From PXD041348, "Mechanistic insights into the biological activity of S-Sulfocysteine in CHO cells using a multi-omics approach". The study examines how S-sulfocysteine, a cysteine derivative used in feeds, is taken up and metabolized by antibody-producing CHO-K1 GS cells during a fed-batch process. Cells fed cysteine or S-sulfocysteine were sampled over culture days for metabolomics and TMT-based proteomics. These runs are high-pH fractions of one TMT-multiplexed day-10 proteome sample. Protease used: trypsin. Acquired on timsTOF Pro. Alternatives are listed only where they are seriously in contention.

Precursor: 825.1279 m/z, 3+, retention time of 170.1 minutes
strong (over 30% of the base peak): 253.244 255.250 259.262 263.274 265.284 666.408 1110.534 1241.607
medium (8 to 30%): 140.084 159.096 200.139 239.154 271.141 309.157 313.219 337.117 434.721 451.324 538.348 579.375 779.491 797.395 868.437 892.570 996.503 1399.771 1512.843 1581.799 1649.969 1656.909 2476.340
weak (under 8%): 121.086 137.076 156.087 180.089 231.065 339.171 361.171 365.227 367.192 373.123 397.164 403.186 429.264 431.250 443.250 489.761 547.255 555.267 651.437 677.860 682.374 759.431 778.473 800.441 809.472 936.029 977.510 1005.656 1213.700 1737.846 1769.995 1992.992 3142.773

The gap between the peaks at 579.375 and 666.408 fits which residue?
Observed difference: 87.033. Matching residue: serine (S). Residue mass: 87.032.

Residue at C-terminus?
K, that is, lysine.

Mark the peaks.
y1 451.324 | y2 579.375 | y3 666.408 | b3 682.374 | y4 779.491 | b4 797.395 | b5 868.437 | y5 892.570 | b6 996.503 | y6 1005.656 | b7 1110.534 | b11 1581.799

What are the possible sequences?
  (tmtpro)-VYDDAQNMLNILISQK(tmtpro) 0.99

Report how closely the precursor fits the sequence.
+3.0 ppm, based on a calculated m/z of 825.1254.

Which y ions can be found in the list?
y1, y2, y3, y4, y5 and y6.